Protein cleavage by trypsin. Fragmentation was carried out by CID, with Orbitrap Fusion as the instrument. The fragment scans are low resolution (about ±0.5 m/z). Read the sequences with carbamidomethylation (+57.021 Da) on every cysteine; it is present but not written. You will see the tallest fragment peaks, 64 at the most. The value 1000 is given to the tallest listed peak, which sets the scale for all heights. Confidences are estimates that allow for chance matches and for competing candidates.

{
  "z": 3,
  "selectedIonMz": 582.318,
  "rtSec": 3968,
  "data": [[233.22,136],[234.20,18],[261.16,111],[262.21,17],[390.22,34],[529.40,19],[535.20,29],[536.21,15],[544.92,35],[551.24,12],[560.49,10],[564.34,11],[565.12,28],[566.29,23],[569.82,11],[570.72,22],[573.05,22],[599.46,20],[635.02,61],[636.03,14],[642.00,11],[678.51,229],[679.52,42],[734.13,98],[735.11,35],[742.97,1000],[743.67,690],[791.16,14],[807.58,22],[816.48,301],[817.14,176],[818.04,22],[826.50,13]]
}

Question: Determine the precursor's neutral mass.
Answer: 1743.932 Da [(m/z − 1.00728) × 3].

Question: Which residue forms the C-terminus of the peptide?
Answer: Lysine (K)

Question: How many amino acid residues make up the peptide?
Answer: 14 residues.

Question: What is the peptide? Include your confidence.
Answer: IFESAEELYKLQFK
Match probability: 0.99

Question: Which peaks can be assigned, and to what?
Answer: 233.22 [a2]; 261.16 [b2]; 390.22 [b3]; 544.92 [y13(3+)]; 599.46 [y9(2+)]; 635.02 [y10(2+)]; 678.51 [y11(2+)]; 734.13 [y12-H2O(2+)]; 742.97 [y12(2+)]; 807.58 [y13-H2O(2+)]; 816.48 [y13(2+)]

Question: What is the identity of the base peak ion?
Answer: The peak at m/z 742.97 is y12(2+): the last 12 residues (ESAEELYKLQFK), charge 2+.